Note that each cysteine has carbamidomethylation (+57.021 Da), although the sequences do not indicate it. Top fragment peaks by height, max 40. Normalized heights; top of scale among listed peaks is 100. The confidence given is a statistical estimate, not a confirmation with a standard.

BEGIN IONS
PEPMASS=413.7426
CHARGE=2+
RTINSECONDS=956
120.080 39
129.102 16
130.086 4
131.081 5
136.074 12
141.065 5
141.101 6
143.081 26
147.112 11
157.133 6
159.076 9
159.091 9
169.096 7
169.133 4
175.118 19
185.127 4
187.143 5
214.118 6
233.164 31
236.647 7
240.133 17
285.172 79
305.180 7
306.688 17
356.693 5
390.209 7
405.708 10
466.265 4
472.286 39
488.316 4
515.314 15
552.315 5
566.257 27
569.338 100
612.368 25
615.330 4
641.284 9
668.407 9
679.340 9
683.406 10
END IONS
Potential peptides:
1. ASVPPTVR (95%)
PTMs: none
Bond coverage: 4 of 7
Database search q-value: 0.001
Protein: Calponin homology domain-containing protein (ebp-2, Q9XXA2)
Protein positions: 176-183
Peak annotations: y5+ at 569.34; y5++ at 285.17; y4+ at 472.29; y1+ at 175.12; b3-H2O+ at 240.13; b2+ at 159.08; y6+ at 668.41; y4++ at 236.65; y5-NH3+ at 552.32; b2-H2O+ at 141.07; a2+ at 131.08

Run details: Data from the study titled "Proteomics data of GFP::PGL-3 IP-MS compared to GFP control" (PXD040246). The sample was prepared from Caenorhabditis elegans. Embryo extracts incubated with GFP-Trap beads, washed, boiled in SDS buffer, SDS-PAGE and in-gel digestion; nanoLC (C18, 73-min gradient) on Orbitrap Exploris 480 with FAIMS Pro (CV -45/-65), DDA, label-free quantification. Sample conditions: material: embryos; treatment: heat stress (26 °C); extract: GFP-Trap immunoprecipitation. The digestion used trypsin. Instrument: Orbitrap Exploris 480 (fragmentation by HCD).